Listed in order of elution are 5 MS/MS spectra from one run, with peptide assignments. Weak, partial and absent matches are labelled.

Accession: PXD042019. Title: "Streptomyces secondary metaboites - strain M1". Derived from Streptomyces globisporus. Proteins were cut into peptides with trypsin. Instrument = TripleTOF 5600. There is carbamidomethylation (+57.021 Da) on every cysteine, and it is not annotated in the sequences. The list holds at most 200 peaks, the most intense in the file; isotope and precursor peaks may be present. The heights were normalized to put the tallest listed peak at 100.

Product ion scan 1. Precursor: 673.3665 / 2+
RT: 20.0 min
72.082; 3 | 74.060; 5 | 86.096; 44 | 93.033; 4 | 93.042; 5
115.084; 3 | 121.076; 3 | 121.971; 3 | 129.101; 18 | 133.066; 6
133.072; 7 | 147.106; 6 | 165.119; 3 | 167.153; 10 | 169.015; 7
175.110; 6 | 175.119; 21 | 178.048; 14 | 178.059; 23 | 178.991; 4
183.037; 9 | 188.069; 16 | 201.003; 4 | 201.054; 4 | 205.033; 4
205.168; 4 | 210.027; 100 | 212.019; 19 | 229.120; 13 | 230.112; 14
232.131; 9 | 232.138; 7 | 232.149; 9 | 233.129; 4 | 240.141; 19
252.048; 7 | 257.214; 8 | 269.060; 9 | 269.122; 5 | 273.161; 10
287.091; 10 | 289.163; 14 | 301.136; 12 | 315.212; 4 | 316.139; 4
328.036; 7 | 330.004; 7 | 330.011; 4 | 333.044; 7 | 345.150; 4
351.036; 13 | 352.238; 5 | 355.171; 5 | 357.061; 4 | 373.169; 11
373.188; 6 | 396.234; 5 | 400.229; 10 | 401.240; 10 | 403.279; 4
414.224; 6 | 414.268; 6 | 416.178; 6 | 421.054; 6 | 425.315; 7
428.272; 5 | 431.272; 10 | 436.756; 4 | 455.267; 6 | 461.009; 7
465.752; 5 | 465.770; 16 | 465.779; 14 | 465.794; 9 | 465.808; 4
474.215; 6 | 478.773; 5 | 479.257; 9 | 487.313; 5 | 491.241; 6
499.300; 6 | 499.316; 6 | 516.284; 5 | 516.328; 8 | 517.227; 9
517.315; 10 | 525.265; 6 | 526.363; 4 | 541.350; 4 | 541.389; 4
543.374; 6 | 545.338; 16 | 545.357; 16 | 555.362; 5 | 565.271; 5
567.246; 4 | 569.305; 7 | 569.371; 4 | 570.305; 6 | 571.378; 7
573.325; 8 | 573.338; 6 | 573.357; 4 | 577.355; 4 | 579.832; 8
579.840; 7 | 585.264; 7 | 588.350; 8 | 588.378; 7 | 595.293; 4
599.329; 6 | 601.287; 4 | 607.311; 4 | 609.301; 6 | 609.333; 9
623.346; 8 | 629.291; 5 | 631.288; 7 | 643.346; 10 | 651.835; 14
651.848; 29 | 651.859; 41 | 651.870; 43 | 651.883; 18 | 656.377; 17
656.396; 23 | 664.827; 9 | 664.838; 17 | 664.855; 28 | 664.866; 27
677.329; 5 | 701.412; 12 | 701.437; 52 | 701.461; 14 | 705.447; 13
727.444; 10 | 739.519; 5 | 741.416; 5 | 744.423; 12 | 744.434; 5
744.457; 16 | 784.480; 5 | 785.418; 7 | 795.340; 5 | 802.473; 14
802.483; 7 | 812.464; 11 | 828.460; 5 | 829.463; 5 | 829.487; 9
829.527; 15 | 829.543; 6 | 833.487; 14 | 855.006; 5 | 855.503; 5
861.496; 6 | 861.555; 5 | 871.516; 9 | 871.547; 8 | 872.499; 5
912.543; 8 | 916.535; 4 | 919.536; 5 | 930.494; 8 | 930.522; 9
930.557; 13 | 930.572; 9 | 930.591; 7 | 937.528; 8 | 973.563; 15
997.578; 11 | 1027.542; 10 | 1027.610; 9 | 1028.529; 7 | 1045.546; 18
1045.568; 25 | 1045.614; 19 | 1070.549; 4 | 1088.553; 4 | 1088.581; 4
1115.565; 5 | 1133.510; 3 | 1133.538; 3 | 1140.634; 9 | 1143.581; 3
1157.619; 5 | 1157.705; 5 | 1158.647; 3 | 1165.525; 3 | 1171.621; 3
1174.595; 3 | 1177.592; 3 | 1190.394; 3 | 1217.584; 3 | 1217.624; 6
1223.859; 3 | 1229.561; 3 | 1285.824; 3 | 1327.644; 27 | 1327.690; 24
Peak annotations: 545.357 = y(4), 701.437 = y(6) +GV, 829.487 = y(7) +Q, 930.557 = y(8) +T, 465.779 = y(8)^2, 1045.568 = y(9) +D, 1158.647 = y(10) +L, 579.832 = y(10)^2, 623.346 = y(11)^2 +S, 188.069 = b(2) +[Carbamyl]-GS, 416.178 = b(4) +LD, 517.227 = b(5) +T, 129.101 = y(1)-H2O, 400.229 = y(3)-NH3, 812.464 = y(7)-NH3, 912.543 = y(8)-H2O, 1028.529 = y(9)-NH3, 1140.634 = y(10)-H2O, 273.161 = a(3), 664.855 = precursor-NH3^2, 72.082 = immonium V, 74.060 = immonium T, 86.096 = immonium L/I
Best candidate: [Carbamyl]-GSLDTQGVKNRK
P(correct): 0.85
Modifications: carbamylation on the N-terminus | Mass error: +5.5 ppm | Measured neutral mass: 1344.718 Da

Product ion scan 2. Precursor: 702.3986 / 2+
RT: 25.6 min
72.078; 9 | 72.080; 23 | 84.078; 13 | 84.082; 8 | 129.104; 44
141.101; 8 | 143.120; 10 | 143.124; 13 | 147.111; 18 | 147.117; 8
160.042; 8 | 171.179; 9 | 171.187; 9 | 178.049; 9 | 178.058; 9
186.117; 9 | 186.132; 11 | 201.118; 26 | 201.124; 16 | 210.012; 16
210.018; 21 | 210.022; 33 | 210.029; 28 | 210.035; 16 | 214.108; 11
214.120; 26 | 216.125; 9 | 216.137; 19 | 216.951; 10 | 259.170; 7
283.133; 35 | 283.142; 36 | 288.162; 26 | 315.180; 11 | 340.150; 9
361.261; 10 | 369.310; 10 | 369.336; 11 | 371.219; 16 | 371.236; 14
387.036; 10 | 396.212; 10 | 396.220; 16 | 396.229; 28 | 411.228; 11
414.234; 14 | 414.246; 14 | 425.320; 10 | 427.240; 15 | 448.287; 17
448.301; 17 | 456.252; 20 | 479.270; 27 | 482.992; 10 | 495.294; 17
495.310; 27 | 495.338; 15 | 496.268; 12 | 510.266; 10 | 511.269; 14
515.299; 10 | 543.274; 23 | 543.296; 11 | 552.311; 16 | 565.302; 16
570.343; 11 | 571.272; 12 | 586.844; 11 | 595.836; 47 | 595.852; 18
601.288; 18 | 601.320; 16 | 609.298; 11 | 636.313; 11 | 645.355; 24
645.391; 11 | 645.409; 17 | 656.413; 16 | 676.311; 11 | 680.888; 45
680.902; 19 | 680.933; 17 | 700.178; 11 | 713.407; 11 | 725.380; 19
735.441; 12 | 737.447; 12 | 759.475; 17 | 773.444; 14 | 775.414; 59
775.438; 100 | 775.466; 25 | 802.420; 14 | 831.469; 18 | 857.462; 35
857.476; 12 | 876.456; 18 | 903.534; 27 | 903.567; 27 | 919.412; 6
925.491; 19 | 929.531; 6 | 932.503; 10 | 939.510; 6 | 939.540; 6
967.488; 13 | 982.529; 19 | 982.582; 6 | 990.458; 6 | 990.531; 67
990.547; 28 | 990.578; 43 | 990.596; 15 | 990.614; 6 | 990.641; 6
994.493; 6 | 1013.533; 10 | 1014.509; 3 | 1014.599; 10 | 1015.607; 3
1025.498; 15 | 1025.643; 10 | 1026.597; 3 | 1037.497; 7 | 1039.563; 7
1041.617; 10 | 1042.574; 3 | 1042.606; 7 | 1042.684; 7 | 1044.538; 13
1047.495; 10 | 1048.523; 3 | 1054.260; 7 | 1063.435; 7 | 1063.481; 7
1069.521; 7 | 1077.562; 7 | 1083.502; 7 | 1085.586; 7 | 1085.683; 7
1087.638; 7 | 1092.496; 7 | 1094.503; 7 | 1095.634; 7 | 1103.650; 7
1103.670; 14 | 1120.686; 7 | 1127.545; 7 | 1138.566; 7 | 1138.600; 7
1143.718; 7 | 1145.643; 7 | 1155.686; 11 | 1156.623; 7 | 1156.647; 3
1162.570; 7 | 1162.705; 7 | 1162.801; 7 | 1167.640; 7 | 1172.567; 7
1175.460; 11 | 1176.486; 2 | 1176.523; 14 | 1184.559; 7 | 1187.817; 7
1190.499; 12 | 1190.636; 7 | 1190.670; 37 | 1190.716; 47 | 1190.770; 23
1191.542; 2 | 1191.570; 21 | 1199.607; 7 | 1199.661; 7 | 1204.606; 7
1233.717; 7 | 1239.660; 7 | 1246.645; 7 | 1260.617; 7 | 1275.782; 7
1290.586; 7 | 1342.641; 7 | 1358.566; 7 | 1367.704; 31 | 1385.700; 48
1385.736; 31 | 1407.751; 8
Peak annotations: 147.111 = y(1) +K, 775.438 = y(8), 903.534 = y(9) +K, 990.547 = y(10) +S, 1103.650 = y(11) +L, 1190.670 = y(12) +S, 595.836 = y(12)^2, 214.120 = b(2) +[Carbamyl]-AV, 414.234 = b(4) +SL, 857.462 = b(9), 1156.623 = b(12) +VSL, 586.844 = y(12)-H2O^2, 283.142 = b(3)-H2O, 396.220 = b(4)-H2O, 725.380 = b(8)-H2O, 1138.600 = b(12)-H2O, 1239.660 = b(13)-H2O, 72.080 = immonium V, 84.082 = immonium K-NH3
Best candidate: [Carbamyl]-AVSLSKGGNVSLTK
P(correct): 0.40
Measured neutral mass: 1402.783 Da

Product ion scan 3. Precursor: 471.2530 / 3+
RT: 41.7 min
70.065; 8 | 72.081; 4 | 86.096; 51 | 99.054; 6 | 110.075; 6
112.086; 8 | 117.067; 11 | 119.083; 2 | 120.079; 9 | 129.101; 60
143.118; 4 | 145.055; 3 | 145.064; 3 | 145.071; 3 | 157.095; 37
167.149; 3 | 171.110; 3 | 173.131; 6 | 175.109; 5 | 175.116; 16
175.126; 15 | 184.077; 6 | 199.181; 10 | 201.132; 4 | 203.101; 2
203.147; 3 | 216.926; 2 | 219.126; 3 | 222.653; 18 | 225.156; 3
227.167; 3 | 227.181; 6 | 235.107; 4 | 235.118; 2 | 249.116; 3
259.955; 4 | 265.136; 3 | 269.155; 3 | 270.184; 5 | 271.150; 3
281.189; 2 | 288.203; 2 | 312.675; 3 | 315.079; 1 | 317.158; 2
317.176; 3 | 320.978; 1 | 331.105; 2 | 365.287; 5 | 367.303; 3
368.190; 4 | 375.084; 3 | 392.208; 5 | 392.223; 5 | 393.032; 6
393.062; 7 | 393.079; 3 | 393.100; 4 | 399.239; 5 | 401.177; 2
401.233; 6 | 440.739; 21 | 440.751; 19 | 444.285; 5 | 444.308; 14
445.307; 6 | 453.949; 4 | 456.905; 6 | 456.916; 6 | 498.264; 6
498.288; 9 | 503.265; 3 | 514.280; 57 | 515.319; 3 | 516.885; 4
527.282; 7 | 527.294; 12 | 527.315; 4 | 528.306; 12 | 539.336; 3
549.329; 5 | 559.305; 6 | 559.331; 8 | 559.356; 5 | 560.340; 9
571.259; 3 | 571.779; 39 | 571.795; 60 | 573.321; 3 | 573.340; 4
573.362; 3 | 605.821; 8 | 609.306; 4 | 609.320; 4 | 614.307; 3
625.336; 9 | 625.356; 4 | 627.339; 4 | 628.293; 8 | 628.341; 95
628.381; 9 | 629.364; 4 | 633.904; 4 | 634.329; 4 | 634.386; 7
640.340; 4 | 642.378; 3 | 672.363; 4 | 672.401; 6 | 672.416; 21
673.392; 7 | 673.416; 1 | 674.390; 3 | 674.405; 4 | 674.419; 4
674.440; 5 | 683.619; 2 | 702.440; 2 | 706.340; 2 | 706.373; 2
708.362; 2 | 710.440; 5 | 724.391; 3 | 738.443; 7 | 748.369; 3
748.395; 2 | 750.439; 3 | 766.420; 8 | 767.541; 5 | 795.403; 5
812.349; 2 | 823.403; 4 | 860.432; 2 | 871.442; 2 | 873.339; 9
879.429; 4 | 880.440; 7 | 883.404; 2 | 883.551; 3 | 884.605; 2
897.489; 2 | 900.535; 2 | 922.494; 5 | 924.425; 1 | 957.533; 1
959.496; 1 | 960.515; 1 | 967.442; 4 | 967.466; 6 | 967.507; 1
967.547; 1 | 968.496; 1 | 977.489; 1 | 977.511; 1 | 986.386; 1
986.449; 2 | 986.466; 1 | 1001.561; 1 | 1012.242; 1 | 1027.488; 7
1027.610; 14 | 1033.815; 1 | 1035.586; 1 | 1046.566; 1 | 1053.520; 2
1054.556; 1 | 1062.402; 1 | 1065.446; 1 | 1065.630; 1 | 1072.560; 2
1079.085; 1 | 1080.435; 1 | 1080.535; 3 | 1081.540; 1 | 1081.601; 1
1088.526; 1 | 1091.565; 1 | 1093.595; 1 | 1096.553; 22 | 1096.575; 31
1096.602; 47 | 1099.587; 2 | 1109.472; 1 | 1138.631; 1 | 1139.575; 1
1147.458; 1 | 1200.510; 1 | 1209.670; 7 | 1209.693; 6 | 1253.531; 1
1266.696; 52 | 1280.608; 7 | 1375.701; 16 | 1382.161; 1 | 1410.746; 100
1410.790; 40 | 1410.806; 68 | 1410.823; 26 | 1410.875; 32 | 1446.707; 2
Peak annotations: 175.116 = y(1) +R, 444.308 = y(3) +LR, 222.653 = y(3)^2, 559.331 = y(4) +D, 498.264 = y(8)^2, 1096.575 = y(9) +T, 1209.670 = y(10) +L, 1266.696 = y(11) +G, 967.442 = b(10), 1080.535 = b(11) +L, 879.429 = y(7)-NH3, 977.511 = y(8)-H2O, 625.336 = y(11)-NH3^2, 117.067 = a(2), 72.081 = immonium V, 86.096 = immonium L/I, 112.086 = immonium R-NH3, 445.307 = y(3)+i, 880.440 = y(7)-NH3+i, 1081.540 = b(11)+i
Best candidate: GSGLTVEHADLRR selected as M+1
P(correct): 0.25
Measured neutral mass: 1410.737 Da (M+1 peak)

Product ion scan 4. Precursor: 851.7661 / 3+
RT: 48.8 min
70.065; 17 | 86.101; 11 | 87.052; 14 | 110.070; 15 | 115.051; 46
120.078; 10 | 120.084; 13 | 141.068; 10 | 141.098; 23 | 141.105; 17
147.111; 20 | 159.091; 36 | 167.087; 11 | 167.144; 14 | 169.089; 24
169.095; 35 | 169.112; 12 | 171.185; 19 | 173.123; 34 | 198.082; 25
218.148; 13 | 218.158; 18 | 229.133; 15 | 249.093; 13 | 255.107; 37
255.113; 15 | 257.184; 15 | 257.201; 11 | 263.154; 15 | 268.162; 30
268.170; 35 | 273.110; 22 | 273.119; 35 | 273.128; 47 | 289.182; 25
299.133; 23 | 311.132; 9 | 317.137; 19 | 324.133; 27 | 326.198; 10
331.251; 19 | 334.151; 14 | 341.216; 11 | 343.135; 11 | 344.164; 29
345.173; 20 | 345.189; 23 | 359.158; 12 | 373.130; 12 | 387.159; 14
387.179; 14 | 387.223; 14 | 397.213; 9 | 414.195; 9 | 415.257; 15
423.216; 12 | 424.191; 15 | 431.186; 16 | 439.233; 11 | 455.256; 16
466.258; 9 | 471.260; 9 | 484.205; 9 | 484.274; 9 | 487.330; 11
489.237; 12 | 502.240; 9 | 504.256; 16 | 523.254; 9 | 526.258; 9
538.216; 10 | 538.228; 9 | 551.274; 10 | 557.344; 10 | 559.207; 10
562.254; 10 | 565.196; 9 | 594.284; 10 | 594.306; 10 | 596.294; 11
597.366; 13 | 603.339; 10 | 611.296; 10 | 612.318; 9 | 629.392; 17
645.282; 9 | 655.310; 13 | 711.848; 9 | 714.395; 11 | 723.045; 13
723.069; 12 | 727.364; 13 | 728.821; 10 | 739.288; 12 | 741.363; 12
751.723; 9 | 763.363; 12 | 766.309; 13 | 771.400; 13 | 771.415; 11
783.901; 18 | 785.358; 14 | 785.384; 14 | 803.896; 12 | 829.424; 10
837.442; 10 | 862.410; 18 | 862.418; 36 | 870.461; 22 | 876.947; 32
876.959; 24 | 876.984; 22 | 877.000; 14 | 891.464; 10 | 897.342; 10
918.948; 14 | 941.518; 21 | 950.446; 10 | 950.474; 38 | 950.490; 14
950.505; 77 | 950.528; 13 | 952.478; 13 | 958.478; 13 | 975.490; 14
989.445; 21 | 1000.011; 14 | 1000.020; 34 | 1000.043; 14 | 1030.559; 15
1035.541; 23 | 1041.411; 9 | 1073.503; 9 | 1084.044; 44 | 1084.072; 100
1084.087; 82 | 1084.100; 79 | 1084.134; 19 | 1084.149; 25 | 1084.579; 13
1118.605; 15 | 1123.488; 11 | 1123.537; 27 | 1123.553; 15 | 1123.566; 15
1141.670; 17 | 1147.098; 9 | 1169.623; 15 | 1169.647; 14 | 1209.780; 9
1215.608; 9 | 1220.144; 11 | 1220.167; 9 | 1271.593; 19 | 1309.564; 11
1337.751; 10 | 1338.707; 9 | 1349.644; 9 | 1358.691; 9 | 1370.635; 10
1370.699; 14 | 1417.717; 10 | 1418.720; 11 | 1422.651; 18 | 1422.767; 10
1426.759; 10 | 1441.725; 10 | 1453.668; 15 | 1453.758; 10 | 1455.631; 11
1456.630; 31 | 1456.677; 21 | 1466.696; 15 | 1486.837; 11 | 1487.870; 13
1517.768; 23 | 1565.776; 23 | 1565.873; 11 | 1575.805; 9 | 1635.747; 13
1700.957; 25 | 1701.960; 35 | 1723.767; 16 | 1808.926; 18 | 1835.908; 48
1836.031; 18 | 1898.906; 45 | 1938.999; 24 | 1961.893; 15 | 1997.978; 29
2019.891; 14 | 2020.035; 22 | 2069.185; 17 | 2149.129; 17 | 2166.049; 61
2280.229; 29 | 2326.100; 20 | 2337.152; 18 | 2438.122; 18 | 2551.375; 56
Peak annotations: 147.111 = y(1) +K, 218.148 = y(2) +A, 629.392 = y(6), 1338.707 = y(12), 1453.758 = y(13) +D, 727.364 = y(13)^2, 783.901 = y(14)^2 +L, 876.959 = y(15)^2 +W, 950.490 = y(16)^2 +F, 1000.020 = y(17)^2 +V, 1035.541 = y(18)^2 +A, 1084.072 = y(19)^2 +P, 1169.623 = y(21)^2 +GN, 1220.144 = y(22)^2 +T, 115.051 = b(1) +[Carbamyl]-A, 273.119 = b(3) +TG, 387.159 = b(4) +N, 484.205 = b(5) +P, 2149.129 = y(19)-H2O, 255.107 = b(3)-H2O, 538.228 = b(6)-NH3, 989.445 = b(18)-H2O^2, 70.065 = immonium P, 110.070 = immonium H, 120.078 = immonium F, 159.091 = immonium W
Best candidate: [Carbamyl]-ATGNPAVFWLDETRAHDANLIAK
P(correct): 0.90
Modifications: carbamylation on the N-terminus | Mass error: -0.3 ppm | Measured neutral mass: 2552.276 Da

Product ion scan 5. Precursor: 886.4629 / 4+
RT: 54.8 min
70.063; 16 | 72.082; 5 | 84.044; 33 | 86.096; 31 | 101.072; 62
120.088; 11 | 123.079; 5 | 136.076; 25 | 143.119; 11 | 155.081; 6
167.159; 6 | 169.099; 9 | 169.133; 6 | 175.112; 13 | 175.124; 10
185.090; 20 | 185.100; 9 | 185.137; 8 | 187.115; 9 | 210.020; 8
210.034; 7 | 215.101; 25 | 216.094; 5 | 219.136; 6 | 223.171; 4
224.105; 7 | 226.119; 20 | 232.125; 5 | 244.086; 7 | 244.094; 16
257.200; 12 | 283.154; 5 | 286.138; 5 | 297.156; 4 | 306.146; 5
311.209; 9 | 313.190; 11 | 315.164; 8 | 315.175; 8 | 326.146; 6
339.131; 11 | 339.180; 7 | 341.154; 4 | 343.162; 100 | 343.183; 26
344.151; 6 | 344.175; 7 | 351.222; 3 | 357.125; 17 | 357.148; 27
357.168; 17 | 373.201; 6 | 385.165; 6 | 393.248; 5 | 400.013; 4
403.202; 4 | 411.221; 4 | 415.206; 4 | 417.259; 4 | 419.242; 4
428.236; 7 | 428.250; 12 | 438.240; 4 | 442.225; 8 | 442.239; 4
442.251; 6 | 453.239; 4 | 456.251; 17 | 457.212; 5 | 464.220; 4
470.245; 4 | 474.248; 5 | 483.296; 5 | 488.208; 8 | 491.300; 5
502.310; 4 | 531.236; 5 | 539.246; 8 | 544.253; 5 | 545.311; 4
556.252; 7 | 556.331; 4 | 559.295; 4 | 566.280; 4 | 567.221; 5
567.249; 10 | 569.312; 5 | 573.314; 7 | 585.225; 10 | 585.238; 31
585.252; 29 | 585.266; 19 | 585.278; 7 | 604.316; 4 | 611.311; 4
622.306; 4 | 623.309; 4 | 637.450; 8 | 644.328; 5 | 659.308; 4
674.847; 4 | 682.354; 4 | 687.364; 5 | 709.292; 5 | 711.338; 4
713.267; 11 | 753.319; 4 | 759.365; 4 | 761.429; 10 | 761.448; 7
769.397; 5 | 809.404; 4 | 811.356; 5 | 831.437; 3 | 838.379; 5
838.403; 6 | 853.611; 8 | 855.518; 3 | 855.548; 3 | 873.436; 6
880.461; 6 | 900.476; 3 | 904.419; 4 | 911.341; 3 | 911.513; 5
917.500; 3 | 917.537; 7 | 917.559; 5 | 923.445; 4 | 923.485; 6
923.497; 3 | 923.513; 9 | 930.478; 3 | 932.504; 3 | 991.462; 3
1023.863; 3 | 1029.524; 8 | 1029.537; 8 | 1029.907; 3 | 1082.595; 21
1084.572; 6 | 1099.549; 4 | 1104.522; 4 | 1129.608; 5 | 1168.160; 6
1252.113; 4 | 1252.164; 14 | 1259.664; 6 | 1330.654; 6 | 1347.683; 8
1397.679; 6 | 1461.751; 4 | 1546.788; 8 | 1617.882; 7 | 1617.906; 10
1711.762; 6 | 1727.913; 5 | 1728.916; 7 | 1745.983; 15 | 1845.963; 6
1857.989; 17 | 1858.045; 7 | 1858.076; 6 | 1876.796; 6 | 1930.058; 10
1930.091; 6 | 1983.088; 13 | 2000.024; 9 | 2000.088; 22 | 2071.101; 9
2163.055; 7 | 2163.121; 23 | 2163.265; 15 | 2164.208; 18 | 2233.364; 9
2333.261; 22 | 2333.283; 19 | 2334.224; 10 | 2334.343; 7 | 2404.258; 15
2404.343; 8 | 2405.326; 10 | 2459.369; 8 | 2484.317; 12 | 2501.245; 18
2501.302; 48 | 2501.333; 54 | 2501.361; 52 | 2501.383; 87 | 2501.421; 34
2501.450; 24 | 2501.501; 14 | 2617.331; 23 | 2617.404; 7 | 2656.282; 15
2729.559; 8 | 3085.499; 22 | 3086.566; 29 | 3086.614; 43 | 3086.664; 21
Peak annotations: 761.429 = y(7), 917.537 = y(8) +R, 1347.683 = y(12), 1617.882 = y(15) +AAK, 1930.058 = y(18) +ALQ, 1082.595 = y(20)^2 +YA, 2334.224 = y(22) +GL, 2617.404 = y(25) +DPA, 3086.614 = y(30), 1029.537 = y(30)^3, 215.101 = b(2) +VD, 343.162 = b(3) +Q, 456.251 = b(4) +L, 1099.549 = b(32)^3, 1129.608 = y(10)-H2O, 1259.664 = y(11)-NH3, 1330.654 = y(12)-NH3, 1727.913 = y(16)-H2O, 1728.916 = y(16)-NH3, 1983.088 = y(19)-H2O, 2484.317 = y(24)-H2O, 438.240 = b(4)-H2O, 315.164 = a(3), 428.250 = a(4), 226.119 = int(PAG), 306.146 = int(YAA), 313.190 = int(ALQ), 585.252 = int(PSGDLD), 70.063 = immonium P, 72.082 = immonium V, 84.044 = immonium E-H2O, 86.096 = immonium L/I, 101.072 = immonium Q, 136.076 = immonium Y
Best candidate: VDQLPSGDLDPAGLYAALQAAKAETERPSFIAAR selected as M+1
P(correct): 0.90
Modifications: none | Measured neutral mass: 3541.822 Da (M+1 peak)